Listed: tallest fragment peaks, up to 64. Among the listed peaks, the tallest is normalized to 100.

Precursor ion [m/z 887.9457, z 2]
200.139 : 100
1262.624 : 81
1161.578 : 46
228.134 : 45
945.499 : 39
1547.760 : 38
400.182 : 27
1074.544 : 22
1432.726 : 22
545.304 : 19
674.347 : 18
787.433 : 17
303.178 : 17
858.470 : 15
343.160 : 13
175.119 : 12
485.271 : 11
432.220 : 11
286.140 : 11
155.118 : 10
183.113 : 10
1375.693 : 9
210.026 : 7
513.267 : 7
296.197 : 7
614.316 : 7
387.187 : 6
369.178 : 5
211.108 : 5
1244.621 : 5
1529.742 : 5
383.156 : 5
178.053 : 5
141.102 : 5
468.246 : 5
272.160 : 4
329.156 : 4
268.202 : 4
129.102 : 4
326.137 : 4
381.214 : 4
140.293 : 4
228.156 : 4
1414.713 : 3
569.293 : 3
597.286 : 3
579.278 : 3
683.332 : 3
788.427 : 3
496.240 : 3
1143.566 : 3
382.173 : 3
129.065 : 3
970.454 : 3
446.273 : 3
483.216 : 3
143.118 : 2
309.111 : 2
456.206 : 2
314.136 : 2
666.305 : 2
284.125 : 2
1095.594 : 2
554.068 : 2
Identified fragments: y(1) at 175.119, y(2) at 303.178, y(3) at 432.220, y(4) at 545.304, y(5) at 674.347, y(6) at 787.433, y(7) at 858.470, y(8) at 945.499, y(9) at 1074.544, y(10) at 1161.578, y(11) at 1262.624, y(13) at 1432.726, y(14) at 1547.760, b(2) at 228.134, b(3) at 343.160, b(4) at 400.182, b(5) at 513.267, b(6) at 614.316, y(10)-H2O at 1143.566, y(11)-H2O at 1244.621, y(13)-H2O at 1414.713, y(14)-H2O at 1529.742, b(2)-NH3 at 211.108, b(3)-NH3 at 326.137, b(4)-H2O at 382.173, b(4)-NH3 at 383.156, b(5)-NH3 at 496.240, b(6)-NH3 at 597.286, b(7)-H2O at 683.332, b(10)-H2O at 970.454, a(2) at 200.139, a(5) at 485.271, internal GLT at 272.160, internal IDG at 286.140, internal DGLT at 387.187
Candidate sequences:
#1 NIDGLTSESALELEQR: firm, 99%
Mods: none
Elemental formula: C73H123N21O30
Calculated monoisotopic mass: 1773.8745 Da
Mass error: +1.3 ppm
Share of listed intensity explained: 84%
From protein: Mitochondrial RNA binding complex 1 subunit (LtaPh_1615700, A0A640KEJ1)
Protein positions: 529-544
Species: Leishmania tarentolae
Order not shown by the fragments: N1-I2

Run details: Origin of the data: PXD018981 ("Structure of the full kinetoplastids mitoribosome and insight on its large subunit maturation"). Organisms in this study: Leishmania tarentolae and Trypanosoma cruzi cruzi. Proteins were digested with trypsin. These are HCD spectra acquired on Q Exactive.